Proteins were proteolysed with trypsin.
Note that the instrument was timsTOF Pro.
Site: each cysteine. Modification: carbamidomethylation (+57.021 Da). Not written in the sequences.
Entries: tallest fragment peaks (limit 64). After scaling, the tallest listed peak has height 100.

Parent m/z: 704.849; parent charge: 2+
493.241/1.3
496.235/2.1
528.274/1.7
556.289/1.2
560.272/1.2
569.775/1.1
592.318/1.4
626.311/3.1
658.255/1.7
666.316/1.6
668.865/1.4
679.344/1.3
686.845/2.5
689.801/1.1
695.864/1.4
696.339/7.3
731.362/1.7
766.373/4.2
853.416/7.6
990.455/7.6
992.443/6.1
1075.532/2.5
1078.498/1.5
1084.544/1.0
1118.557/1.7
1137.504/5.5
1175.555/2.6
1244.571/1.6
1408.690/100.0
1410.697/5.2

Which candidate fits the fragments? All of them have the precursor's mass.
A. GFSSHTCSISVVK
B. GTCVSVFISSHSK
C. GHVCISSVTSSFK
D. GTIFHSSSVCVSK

The answer is D, GTIFHSSSVCVSK. Match counts for b and y ions: 0 for A, 1 for B, 0 for C and 8 for D.

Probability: 99%
Peaks accounted for: {"y4": 493.241, "y5": 592.318, "y6": 679.344, "y7": 766.373, "y8": 853.416, "y9": 990.455, "b5": 556.289, "b11": 1175.555, "y10-H2O++": 560.272, "b12-H2O": 1244.571, "prec-NH3++": 696.339, "prec": 1408.690}